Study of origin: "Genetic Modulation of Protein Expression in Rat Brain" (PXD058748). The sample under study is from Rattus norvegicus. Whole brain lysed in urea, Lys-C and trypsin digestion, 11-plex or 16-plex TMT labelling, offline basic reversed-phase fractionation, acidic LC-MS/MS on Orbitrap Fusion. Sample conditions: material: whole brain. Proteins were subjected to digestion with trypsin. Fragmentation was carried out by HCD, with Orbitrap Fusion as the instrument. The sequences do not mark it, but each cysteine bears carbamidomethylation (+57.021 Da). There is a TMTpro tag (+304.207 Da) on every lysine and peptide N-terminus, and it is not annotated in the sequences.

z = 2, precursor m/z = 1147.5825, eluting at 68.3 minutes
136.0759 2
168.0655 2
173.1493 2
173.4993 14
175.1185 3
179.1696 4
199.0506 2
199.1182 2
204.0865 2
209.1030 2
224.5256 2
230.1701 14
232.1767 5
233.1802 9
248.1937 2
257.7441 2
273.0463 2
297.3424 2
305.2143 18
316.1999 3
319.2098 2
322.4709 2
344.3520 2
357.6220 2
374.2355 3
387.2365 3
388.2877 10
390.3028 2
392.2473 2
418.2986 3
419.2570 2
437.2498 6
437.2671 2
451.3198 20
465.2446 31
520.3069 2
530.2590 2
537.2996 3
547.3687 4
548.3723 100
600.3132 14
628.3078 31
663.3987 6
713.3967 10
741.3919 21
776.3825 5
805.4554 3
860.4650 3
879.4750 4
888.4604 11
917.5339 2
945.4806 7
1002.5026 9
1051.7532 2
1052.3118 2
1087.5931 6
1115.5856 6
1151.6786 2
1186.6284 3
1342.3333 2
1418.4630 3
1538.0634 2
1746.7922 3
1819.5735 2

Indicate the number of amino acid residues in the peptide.
15 residues long.

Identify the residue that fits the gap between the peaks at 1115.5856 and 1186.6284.
A residue mass of 71.0371, that of alanine (A), matches the observed gap of 71.0428.

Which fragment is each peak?
451.3198 (y1); 548.3723 (y2); 663.3987 (y3); 879.4750 (y5); 465.2446 (b1); 628.3078 (b2); 741.3919 (b3); 888.4604 (b4); 945.4806 (b5); 1002.5026 (b6); 1115.5856 (b7); 1186.6284 (b8); 1746.7922 (b13); 437.2498 (a1); 600.3132 (a2); 713.3967 (a3); 860.4650 (a4); 1087.5931 (a7); 136.0759 (imm. Y); 305.2143 (intact tag)

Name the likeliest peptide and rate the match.
  CYLFGGLANDSEDPK: almost certain